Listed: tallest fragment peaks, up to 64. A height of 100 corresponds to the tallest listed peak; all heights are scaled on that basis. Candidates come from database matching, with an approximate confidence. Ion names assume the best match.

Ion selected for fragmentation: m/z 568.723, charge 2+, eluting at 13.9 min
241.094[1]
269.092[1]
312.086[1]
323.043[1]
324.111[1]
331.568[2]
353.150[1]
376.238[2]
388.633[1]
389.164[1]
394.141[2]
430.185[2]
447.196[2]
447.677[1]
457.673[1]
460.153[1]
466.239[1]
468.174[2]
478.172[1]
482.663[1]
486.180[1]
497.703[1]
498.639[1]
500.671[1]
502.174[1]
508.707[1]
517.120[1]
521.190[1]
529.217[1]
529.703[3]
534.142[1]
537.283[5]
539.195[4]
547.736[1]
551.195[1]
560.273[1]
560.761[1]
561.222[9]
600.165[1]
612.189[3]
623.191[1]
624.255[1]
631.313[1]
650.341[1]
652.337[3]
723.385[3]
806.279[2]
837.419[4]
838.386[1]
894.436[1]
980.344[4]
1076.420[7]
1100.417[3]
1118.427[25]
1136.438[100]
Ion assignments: 466.24 y4 | 537.28 y5 | 447.20 b4 | 600.17 b5 | 394.14 y7-NH3++ | 457.67 y8-H2O++ | 486.18 y9-H2O++ | 1136.44 precursor
What it could be:
1) FGQNDAYGAR and a calcium ion in place of two protons (+37.947 Da), position not fixed by the fragments (prob. 40%)

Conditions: The biological material was derived from Caulobacter vibrioides NA1000. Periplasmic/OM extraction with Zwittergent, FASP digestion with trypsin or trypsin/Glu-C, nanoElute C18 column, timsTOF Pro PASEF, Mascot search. Conditions of this sample: strain: NA1000; medium: PYE. The protease here was trypsin. Which instrument? timsTOF Pro.